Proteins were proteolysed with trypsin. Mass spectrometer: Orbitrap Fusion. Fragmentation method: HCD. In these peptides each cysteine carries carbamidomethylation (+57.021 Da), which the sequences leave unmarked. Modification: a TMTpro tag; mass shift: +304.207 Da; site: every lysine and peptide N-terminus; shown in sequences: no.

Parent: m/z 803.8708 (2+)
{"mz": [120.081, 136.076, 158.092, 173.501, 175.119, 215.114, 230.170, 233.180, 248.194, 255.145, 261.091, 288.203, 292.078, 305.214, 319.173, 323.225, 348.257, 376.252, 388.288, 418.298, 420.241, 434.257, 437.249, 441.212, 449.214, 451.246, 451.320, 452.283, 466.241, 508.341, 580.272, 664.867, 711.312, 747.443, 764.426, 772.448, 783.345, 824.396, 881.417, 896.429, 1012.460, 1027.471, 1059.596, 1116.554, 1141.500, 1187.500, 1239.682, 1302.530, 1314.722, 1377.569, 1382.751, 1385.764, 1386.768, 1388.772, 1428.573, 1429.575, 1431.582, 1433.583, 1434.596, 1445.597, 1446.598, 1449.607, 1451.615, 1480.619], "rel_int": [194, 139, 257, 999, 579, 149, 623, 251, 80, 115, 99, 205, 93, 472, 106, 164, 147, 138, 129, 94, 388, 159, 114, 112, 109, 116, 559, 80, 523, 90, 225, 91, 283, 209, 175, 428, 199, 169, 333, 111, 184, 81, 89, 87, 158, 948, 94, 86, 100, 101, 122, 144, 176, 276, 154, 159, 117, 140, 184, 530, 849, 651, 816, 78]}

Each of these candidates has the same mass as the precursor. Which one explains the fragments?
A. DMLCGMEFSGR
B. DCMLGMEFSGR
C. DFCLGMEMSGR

DCMLGMEFSGR, labeled B.

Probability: 99%
Peak annotations:
imm. F: 120.081
y1-NH3: 158.092
y1: 175.119
y2-NH3: 215.114
cleaved tag: 305.214
y3: 319.173
b1: 420.241
y4-NH3: 449.214
y4: 466.241
b2: 580.272
b3: 711.312
y7: 783.345
b4: 824.396
b5: 881.417
y8: 896.429
b6: 1012.460
y9: 1027.471
b7: 1141.500
y10: 1187.500